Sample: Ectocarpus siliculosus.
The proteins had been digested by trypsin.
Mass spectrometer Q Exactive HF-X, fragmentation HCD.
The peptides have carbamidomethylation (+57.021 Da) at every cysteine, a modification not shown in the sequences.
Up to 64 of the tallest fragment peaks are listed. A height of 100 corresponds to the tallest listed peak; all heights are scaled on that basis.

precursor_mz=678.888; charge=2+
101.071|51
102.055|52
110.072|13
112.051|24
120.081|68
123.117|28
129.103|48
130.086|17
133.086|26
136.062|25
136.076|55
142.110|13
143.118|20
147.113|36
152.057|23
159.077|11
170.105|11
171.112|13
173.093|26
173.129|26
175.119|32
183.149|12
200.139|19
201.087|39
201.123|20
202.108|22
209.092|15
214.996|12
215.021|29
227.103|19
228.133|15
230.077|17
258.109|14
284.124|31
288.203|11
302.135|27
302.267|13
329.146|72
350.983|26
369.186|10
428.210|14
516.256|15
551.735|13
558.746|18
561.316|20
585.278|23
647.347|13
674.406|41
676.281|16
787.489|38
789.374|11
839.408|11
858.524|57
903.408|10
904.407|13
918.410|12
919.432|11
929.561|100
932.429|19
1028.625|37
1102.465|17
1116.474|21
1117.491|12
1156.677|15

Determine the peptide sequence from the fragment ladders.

A neutral mass of 1355.761 Da follows from the precursor at m/z 678.888 with charge 2+.

y series, read from the C-terminus, beginning at water plus a proton (19.018):
y1 175.119: +156.101 = R
y2 288.203: +113.084 = L/I
y4 561.316: +273.113 = possibly C(+57.02) + L/I, or S + W (order not shown)
y5 674.406: +113.090 = L/I
y6 787.489: +113.083 = L/I
y7 858.524: +71.035 = A
y8 929.561: +71.037 = A
y9 1028.625: +99.064 = V
y10 1156.677: +128.052 = Q
Difference between MH+ and the last y ion: 200.09 = possibly A + E (order not shown)

In the b series, reading runs from the N-terminus and begins at a proton (1.007):
b2 201.087: +200.080 = possibly A + E (order not shown)
b3 329.146: +128.059 = Q
b4 428.210: +99.064 = V

Reading, N- to C-terminus: {200.080}QVAALL{273.113}LR (unresolved stretches are given as masses). I and L are not distinguished.

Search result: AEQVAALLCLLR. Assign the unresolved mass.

AE weighs 200.080, for the gap of 200.080.
C[Carbamidomethyl]L weighs 273.115, for the gap of 273.113.
Whole peptide: calculated 1355.760 Da, measured 1355.761.

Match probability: 99%
Fragment matches: 101.07: Imm-Q, 102.06: Imm-E, 173.09: a2+, 175.12: y1+, 201.09: b2+, 288.20: y2+, 329.15: b3+, 428.21: b4+, 561.32: y4+, 674.41: y5+, 787.49: y6+, 858.52: y7+, 929.56: y8+, 1028.63: y9+, 1156.68: y10+